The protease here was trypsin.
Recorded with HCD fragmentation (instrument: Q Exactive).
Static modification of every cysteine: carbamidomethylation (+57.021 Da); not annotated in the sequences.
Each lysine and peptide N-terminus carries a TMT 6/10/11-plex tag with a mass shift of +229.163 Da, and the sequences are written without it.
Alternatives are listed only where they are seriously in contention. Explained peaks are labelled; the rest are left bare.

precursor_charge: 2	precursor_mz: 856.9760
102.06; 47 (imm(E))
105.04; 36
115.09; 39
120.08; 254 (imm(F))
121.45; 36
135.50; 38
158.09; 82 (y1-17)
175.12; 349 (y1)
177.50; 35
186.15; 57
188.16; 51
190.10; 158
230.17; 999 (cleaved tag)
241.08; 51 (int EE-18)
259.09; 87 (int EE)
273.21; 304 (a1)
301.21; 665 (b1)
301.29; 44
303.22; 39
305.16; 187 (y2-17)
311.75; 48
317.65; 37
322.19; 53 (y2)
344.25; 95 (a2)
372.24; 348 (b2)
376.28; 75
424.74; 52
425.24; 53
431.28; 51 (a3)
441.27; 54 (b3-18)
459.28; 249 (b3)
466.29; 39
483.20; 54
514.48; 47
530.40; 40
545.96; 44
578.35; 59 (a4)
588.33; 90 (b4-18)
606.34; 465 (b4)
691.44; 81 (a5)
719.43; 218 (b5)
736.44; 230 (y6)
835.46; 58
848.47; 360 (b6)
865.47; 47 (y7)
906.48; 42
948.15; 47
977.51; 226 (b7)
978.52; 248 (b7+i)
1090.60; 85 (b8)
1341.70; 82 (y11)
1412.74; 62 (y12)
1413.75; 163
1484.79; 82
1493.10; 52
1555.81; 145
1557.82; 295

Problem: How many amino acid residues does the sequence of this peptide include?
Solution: Length: 13 residues.

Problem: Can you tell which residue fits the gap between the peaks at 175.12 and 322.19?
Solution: The gap amounts to 147.07; the matching residue is phenylalanine (F) at residue mass 147.07.

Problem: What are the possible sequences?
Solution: {"AASFIEELTSIFR": "99%"}

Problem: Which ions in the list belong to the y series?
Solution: y1, y2, y6, y7, y11 and y12.